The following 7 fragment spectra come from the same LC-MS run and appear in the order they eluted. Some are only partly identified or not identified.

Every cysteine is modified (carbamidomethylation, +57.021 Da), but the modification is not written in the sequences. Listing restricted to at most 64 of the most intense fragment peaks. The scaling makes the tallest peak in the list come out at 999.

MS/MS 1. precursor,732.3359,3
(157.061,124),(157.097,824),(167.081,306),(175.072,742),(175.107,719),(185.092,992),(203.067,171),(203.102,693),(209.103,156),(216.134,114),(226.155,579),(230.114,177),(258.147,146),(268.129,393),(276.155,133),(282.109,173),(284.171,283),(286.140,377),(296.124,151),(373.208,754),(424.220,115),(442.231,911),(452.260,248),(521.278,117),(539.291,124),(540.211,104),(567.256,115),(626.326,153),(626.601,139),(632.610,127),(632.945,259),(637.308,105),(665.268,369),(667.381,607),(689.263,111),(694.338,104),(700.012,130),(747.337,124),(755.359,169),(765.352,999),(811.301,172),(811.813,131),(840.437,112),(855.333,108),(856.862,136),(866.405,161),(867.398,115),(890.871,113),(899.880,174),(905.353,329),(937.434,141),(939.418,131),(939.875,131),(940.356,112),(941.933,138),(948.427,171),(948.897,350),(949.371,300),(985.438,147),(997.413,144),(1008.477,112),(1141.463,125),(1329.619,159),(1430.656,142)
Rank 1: TTTQQAHASSSSAATPKS(+79.97)PEK, 90%
Matched peaks: y6 765.352; b2-H2O 185.092; y4-H3PO4 442.231; y3 373.208; internal-SS 175.072; a2 175.107; b2 203.102; y6-H3PO4 667.381; internal-PK 226.155; b3-H2O 286.140; internal-TQ 230.114; b16-H2O++ 755.359; y7 866.405; b14 1329.619; internal-AH 209.103; y2-H2O 258.147; b15 1430.656; y8 937.434; y2 276.155; internal-SS-H2O 157.061; y6-H2O 747.337; y9 1008.477; y4 540.211

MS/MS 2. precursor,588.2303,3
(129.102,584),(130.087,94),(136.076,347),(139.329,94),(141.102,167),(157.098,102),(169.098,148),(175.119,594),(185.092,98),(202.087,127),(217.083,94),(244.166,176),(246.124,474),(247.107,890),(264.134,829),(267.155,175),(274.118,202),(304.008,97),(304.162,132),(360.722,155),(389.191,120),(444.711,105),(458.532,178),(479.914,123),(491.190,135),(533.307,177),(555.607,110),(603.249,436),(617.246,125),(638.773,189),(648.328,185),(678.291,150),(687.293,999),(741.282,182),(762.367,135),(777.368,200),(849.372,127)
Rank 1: QYPAS(+79.97)DDEEDTKER, 99%
Matched peaks: y12-H3PO4++ 687.293; a2 264.134; y1 175.119; y10-H3PO4++ 603.249; imm. Y 136.076; b2-H2O 274.118; y6 777.368; y11-H3PO4++ 638.773; y5 648.328; y4 533.307; y4++ 267.155; internal-PA-CO 141.102; internal-PA 169.098; y12+++ 491.190; y2 304.162; y6++ 389.191; y7-H2O++ 444.711; internal-DT 217.083

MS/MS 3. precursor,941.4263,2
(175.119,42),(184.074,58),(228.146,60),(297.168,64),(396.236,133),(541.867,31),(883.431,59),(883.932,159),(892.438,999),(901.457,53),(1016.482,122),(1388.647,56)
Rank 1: RAS(+79.97)VSLGDEQAEQQQR, 90%
Matched peaks: precursor-H3PO4++ 892.438; b4-H3PO4 396.236; y8 1016.482; b3-H3PO4 297.168; b2 228.146; y12 1388.647; y1 175.119

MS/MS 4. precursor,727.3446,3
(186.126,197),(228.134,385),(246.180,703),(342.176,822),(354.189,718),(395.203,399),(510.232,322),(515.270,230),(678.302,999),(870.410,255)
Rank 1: LNNVST(+79.97)PSGSLHTSESKDVK, 15%; else LNNVSTPSGSLHTSES(+79.97)KDVK, 10%; else LNNVSTPSGSLHTS(+79.97)ESKDVK, 10%; else LNNVSTPSGS(+79.97)LHTSESKDVK, 10%; else other, 55%
Matched peaks under the best match: b3 342.176; y2 246.180; internal-GSLH 395.203; b2 228.134; y16++ 870.410

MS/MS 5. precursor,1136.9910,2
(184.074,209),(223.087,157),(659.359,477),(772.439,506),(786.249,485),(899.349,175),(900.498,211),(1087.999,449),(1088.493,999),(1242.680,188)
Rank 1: (+42.01)-AS(+79.97)DDEEDFTQLQINQNRK, 90%
Matched peaks: precursor-H3PO4++ isotope 1088.493; y6 772.439; b7-H3PO4 786.249; y5 659.359; precursor-H3PO4++ 1087.999; y7 900.498; y10 1242.680

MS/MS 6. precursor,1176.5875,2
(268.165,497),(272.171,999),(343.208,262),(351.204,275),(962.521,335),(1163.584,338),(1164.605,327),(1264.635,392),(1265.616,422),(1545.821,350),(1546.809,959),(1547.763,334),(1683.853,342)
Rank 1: IAPVATSS(+79.97)PIATSNSQSFGIAPR, 60%; else IAPVATS(+79.97)SPIATSNSQSFGIAPR, 15%; else IAPVAT(+79.97)SSPIATSNSQSFGIAPR, 15%
Matched peaks under the best match: y2 272.171; internal-APV 268.165; y12 1264.635; y15 1545.821; y11 1163.584; y9 962.521; y3 343.208

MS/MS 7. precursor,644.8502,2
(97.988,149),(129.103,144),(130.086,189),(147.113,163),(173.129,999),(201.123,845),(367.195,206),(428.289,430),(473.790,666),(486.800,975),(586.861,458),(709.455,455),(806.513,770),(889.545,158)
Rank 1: SLTT(+79.97)PPLAPALK, 95%
Matched peaks: a2 173.129; b2 201.123; y8 806.513; y7 709.455; y4 428.289; y1-NH3 130.086; y1 147.113; y9-H3PO4 889.545; y1-H2O 129.103

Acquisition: Organism: Caenorhabditis elegans. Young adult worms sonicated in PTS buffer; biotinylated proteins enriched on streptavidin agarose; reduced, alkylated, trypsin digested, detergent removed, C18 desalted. Recorded for this sample: material: whole animals, neuronal proteins labelled by TurboID; genotype: pan-neuronal pkc-1(A160E) gain of function; pan-neuronal TurboID; time: young adult; extract: streptavidin-enriched proteins, phosphopeptides. Enzyme: trypsin. Note that the data were acquired on Q Exactive HF with HCD fragmentation.